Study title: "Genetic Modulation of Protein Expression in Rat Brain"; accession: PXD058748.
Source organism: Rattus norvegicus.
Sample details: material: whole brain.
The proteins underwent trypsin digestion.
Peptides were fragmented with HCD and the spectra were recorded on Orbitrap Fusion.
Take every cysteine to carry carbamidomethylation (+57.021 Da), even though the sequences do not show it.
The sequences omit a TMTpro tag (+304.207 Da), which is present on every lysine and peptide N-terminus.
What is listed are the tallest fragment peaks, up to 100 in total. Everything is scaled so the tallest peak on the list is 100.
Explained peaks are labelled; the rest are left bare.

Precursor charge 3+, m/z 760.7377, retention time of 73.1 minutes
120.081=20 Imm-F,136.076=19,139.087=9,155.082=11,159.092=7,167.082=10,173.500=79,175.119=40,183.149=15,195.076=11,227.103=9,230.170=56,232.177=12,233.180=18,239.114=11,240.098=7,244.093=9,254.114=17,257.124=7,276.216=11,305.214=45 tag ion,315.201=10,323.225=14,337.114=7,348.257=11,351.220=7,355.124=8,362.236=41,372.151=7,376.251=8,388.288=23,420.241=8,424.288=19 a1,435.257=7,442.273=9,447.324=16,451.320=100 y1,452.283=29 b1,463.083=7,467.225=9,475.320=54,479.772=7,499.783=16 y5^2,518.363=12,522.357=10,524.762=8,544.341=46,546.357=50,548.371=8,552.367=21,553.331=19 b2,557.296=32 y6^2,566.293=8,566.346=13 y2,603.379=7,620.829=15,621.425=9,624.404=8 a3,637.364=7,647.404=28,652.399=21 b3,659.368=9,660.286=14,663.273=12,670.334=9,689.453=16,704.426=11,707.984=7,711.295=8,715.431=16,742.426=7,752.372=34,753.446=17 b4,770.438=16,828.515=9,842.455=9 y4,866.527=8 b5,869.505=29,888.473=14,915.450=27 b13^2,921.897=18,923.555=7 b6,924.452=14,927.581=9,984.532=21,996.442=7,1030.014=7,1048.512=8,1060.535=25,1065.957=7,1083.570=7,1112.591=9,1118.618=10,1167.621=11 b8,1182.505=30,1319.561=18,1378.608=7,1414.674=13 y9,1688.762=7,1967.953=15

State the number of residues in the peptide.
It contains 14 residues.

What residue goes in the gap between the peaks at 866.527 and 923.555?
Observed 57.028, residue mass 57.021, matched to glycine (G).

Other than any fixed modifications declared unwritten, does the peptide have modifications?
No reportable modification.

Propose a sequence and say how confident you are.
1) FTVTIGEDDREFDK (confidence 99%)

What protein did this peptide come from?
Zinc finger CCCH domain-containing protein 18 (Zc3h18, Q6TQE1), residues 325 to 338.

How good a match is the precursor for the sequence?
Since the calculated m/z is 760.7383, the error works out to -0.8 ppm.